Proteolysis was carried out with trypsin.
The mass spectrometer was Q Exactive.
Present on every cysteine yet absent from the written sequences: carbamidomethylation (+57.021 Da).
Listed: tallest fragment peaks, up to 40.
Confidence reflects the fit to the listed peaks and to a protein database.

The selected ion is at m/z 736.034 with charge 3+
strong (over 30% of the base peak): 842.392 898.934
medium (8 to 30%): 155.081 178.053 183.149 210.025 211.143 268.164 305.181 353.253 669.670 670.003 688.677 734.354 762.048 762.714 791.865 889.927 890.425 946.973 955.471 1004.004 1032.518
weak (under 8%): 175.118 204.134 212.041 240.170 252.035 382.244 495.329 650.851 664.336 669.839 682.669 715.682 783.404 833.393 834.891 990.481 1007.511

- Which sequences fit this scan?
  AAGPLLTDECRTLQSCKTGK
Conf.: almost certain, 99%

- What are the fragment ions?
  - y(2), 204.134
- y(3), 305.181
- y(11)++, 669.839
- y(12)++, 734.354
- y(13)++, 791.865
- y(14)++, 842.392
- y(15)++, 898.934
- y(16)++, 955.471
- y(17)++, 1004.004
- y(17)+++, 669.670
- y(18)++, 1032.518
- y(18)+++, 688.677
- y(14)-H2O++, 833.393
- y(15)-H2O++, 889.927
- y(15)-NH3++, 890.425
- y(16)-NH3++, 946.973
- internal GP, 155.081
- internal PL-CO, 183.149
- internal PL, 211.143
- internal GPL, 268.164
- y(17)+++ isotope, 670.003